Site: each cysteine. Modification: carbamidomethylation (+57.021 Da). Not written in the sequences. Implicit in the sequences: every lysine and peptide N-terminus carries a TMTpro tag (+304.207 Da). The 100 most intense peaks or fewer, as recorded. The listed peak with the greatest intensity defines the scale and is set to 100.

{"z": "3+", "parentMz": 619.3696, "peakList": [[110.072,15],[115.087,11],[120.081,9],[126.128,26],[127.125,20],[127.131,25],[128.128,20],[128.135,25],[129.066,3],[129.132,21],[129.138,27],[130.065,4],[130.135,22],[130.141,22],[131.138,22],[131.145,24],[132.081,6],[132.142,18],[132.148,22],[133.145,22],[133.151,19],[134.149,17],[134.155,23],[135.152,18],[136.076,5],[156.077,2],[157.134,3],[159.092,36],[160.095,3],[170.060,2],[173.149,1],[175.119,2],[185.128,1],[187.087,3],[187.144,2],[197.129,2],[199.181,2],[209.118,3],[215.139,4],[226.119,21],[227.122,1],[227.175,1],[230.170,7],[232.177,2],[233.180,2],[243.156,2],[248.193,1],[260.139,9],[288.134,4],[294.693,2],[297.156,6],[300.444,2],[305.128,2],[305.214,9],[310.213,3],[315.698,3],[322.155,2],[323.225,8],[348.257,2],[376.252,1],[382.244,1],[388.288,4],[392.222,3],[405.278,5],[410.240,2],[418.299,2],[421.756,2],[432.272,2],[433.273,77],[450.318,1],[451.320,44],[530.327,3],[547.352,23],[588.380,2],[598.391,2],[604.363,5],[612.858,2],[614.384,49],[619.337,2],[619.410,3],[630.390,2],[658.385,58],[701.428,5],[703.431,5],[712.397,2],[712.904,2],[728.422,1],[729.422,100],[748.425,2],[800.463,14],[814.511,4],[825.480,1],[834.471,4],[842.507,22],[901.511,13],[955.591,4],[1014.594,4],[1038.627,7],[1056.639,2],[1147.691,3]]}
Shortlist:
1. QPQAIITWYK	confident
Molecular formula: C76[13C]14H140N16[15N]4O21
Calculated monoisotopic mass: 1855.0853 Da
Explained intensity: 85%
Backbone bonds with an ion: 9 of 9
Organism: Homo sapiens
Neutral mass: 1855.087 Da
Matched peaks: 451.320 = y1; 614.384 = y2; 800.463 = y3; 901.511 = y4; 1014.594 = y5; 433.273 = b1; 530.327 = b2; 658.385 = b3; 729.422 = b4; 842.507 = b5; 955.591 = b6; 1056.639 = b7; 392.222 = y3-NH3^2+; 712.397 = b4-NH3; 825.480 = b5-NH3; 1038.627 = b7-H2O; 405.278 = a1; 630.390 = a3; 701.428 = a4; 814.511 = a5; 157.134 = internal AI-CO; 185.128 = internal AI; 187.144 = internal IT-CO; 197.129 = internal IT-H2O; 199.181 = internal II-CO; 215.139 = internal IT; 226.119 = internal PQ; 227.175 = internal II; 260.139 = internal TW-CO; 288.134 = internal TW; 297.156 = internal PQA; 410.240 = internal PQAI; 136.076 = imm. Y; 159.092 = imm. W; 305.214 = intact tag; 126.128 = reporter ion; 127.125 = reporter ion; 127.131 = reporter ion; 128.128 = reporter ion; 128.135 = reporter ion; 129.132 = reporter ion; 129.138 = reporter ion; 130.135 = reporter ion; 130.141 = reporter ion; 131.138 = reporter ion; 131.145 = reporter ion; 132.142 = reporter ion; 132.148 = reporter ion; 133.145 = reporter ion; 133.151 = reporter ion; 134.149 = reporter ion; 134.155 = reporter ion; 135.152 = reporter ion; 160.095 = imm. W isotope; 227.122 = internal PQ isotope

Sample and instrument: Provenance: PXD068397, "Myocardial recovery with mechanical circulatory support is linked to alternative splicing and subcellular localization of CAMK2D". Organism(s): Homo sapiens. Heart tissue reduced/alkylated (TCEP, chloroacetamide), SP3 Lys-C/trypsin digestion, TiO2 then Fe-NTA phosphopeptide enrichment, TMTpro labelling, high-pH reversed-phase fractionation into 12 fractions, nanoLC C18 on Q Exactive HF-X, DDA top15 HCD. Proteins were subjected to digestion with trypsin. Instrument = Q Exactive HF-X. Note that fragments of known charge are reported as if singly charged.